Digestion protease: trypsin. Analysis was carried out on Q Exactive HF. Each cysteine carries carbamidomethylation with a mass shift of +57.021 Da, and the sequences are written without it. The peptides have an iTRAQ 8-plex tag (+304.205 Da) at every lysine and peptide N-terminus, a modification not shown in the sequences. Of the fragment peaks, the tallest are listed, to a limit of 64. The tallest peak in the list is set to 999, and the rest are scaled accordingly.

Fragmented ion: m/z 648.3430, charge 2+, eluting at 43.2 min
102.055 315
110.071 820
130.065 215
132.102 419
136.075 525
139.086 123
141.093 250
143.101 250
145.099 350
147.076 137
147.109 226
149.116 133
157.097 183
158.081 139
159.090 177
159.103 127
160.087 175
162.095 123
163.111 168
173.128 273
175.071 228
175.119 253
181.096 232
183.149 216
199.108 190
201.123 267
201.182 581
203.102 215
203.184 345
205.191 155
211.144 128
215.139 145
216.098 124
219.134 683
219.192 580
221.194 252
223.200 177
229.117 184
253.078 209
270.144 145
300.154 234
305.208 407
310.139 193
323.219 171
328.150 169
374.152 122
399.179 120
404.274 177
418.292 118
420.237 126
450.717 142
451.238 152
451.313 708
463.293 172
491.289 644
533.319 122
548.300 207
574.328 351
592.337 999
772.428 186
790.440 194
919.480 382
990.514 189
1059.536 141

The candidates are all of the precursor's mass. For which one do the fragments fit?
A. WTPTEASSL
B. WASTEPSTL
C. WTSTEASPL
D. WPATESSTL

Candidate A.

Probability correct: 0.99
Peak assignments: 592.337 is b2; 219.134 is y2; 491.289 is b1; 132.102 is y1; 919.480 is b5; 574.328 is b2-H2O; 102.055 is imm. E; 201.123 is y2-H2O; 300.154 is int. TPT; 790.440 is b4; 310.139 is int. PTE-H2O; 990.514 is b6; 772.428 is b4-H2O; 159.090 is imm. W; 463.293 is a1; 328.150 is int. PTE; 1059.536 is b7-H2O